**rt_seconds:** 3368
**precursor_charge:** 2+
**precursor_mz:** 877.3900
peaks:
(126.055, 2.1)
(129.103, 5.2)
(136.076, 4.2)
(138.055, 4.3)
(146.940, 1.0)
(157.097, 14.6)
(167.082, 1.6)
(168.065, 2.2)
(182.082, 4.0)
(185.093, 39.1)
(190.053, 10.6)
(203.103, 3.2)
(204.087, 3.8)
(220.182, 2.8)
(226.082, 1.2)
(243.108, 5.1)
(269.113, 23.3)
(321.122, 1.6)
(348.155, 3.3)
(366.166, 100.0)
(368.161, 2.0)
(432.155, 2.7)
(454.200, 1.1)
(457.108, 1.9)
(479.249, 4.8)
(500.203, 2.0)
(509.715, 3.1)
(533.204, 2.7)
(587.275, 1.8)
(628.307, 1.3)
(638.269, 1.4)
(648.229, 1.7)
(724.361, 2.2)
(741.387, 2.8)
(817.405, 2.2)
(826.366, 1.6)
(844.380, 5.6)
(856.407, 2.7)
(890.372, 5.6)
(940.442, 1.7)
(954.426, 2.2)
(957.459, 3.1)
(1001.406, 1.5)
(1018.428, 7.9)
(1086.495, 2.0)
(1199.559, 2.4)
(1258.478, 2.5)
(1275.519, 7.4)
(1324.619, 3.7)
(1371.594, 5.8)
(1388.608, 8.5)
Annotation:
m/z 136.076: Y immonium
m/z 157.097: int PS-CO
m/z 167.082: int PS-H2O
m/z 182.082: y1
m/z 185.093: int PS
m/z 190.053: b1
m/z 243.108: int NQ
m/z 269.113: y2
m/z 348.155: y3-H2O
m/z 366.166: y3
m/z 432.155: b3
m/z 479.249: y4
m/z 509.715: b8++
m/z 533.204: b4
m/z 638.269: b10++
m/z 648.229: b5
m/z 826.366: b7-CH4SO
m/z 890.372: b7
m/z 954.426: b8-CH4SO
m/z 1001.406: b8-NH3
m/z 1018.428: b8
m/z 1275.519: b10
m/z 1324.619: b11-CH4SO
m/z 1371.594: b11-NH3
m/z 1388.608: b11
Top hit: (+42.01)-M(+15.99)NQTDKNQQEIPSY
Probability: 99%
Modifications: acetylation on the N-terminus and oxidation on M1 | Chemical formula: C72H112N20O29S | Theoretical neutral mass: 1752.7625 Da | Cleavages seen: 10 of 13 | From protein: Transmembrane protein 263 (TMEM263, Q8WUH6) | Organism: Homo sapiens | Neutral mass: 1752.765 Da | Stretches of unproven order: N2-Q3, K6-N7, Q9-E10

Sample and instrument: The biological material was derived from Homo sapiens. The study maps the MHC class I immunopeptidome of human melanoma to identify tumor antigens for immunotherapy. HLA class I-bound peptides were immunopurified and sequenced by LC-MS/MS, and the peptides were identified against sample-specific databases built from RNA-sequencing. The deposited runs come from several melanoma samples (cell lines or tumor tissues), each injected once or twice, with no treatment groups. Sample details: extract: MHC class I immunoprecipitated peptides. Protease treatment was omitted before the peptides were measured. The instrument used was orbitrap.